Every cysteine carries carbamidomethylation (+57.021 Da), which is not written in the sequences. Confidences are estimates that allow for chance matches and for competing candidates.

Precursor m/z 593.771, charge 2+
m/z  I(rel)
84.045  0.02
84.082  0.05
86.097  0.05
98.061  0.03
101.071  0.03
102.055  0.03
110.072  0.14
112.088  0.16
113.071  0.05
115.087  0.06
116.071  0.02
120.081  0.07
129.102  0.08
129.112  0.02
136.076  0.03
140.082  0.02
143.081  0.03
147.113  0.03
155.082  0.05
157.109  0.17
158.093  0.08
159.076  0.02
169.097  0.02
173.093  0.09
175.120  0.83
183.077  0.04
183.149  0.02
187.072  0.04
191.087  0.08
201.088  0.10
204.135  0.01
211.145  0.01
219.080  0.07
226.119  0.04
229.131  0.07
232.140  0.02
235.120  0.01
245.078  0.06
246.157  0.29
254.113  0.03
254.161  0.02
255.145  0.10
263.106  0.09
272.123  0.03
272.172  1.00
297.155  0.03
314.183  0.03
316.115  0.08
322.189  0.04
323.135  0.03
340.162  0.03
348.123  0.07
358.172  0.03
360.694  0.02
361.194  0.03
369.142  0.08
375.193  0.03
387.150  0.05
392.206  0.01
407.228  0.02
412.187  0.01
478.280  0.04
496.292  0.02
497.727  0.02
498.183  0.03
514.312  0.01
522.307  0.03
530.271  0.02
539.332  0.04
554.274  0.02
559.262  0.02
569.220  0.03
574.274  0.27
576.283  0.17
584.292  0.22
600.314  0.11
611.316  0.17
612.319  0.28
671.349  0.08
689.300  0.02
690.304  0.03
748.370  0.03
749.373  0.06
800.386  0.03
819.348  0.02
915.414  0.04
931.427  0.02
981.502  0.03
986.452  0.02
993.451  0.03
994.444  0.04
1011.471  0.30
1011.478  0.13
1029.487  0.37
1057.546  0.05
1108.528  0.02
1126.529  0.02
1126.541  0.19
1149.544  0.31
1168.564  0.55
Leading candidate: EAADEAAAADPR, almost certain, 99%
Chemical formula: C47H75N15O21
Calculated monoisotopic mass: 1185.5262 Da
Bonds covered: 7 of 11
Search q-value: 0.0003
Protein match: DUF5304 domain-containing protein (SRIMR7_30370, A0ABY3ZAA6)
Location: 129-140
Protein's organism: Streptomyces rimosus
Neutral mass: 1185.527 Da
Peaks accounted for: 84.045 imm E-H2O | 102.055 a1 | 112.088 imm R-NH3 | 129.112 imm R | 157.109 y1-H2O | 158.093 y1-NH3 | 173.093 a2 | 175.120 y1 | 183.077 b2-H2O | 201.088 b2 | 254.113 b3-H2O | 254.161 y2-H2O | 255.145 y2-NH3 | 272.123 b3 | 272.172 y2 | 316.115 ADE internal | 369.142 b4-H2O | 387.150 b4 | 498.183 b5-H2O | 569.220 b6-H2O | 600.314 y6 | 671.349 y7 | 800.386 y8 | 915.414 y9 | 986.452 y10

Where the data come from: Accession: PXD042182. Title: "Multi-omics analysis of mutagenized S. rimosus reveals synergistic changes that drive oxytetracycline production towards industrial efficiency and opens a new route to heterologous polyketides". The sample comes from Streptomyces rimosus subsp. rimosus. Conditions of this sample: material: cells. The proteins underwent trypsin digestion. Spectra were acquired on Q Exactive HF. Processing: isotope clusters collapsed and converted to charge 1; other peaks left as measured.